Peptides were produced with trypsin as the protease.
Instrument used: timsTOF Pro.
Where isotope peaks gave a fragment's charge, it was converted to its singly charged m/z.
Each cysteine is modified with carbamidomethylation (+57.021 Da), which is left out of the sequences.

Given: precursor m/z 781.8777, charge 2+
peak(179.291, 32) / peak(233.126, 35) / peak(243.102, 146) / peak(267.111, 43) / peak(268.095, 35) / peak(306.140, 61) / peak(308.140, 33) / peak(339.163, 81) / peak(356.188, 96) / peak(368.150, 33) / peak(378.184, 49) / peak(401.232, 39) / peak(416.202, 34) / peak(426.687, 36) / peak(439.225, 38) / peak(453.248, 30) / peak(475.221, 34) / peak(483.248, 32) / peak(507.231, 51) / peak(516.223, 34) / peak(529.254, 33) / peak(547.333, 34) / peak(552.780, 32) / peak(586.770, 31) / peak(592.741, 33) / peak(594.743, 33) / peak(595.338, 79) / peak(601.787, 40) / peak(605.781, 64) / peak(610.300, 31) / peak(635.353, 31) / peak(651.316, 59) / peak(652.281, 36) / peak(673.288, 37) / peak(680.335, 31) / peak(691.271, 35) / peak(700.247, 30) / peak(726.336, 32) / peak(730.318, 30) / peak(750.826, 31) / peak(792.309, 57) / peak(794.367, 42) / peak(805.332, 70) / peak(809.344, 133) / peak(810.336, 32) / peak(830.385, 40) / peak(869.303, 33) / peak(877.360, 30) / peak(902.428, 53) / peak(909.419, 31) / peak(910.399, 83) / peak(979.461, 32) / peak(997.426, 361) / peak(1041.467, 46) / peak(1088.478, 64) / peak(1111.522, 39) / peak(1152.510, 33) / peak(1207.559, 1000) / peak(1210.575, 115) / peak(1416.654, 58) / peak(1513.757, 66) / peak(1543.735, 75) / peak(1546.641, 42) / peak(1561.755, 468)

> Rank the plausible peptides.
NAGLPLSTTSNEACK
Posterior probability: 99%

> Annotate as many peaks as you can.
y11 = 1207.56, y9 = 997.43, y7 = 809.34, b4 = 356.19, y8 = 910.40, b4-NH3 = 339.16, b14 = 1416.65, y7-NH3 = 792.31, y4 = 507.23, y3 = 378.18, y6-NH3 = 691.27, b7-H2O = 635.35, y13-H2O 2+ = 680.34, b5 = 453.25

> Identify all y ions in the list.
y3, y4, y7, y8, y9 and y11.

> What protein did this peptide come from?
Tetratricopeptide repeat protein 38 (Ttc38, A3KMP2), residues 11 to 25.

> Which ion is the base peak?
Peak at m/z 1207.559, assigned y11: the last 11 residues (PLSTTSNEACK), charge 1+.